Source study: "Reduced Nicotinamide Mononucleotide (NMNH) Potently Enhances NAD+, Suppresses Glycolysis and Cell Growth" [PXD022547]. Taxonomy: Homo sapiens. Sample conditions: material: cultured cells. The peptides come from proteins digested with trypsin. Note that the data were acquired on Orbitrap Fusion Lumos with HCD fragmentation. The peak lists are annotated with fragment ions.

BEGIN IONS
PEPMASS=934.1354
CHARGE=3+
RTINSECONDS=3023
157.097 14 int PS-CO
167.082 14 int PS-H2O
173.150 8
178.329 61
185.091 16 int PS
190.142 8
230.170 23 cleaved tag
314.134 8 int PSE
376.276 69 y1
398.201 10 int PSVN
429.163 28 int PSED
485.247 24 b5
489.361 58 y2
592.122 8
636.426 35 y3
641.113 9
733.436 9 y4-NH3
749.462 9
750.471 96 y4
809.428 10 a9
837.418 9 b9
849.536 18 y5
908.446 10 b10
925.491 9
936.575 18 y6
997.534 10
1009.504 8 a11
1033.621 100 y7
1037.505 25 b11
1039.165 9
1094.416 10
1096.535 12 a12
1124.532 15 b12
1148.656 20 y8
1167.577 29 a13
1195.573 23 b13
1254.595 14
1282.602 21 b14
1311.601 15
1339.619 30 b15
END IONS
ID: AGEARPGPTAESASGPSEDPSVNFLK[TMT6plex], firm, 99%
Modifications: a TMT 6/10/11-plex tag on K26
Elemental formula: C117[13C]4H191N32[15N]O43
Error: -1.2 ppm
Backbone bonds with an ion: 16 of 25
Protein match: Sequestosome-1 (SQSTM1, Q13501)
Protein positions: 213-238
Species: Homo sapiens
Measured neutral mass: 2799.384 Da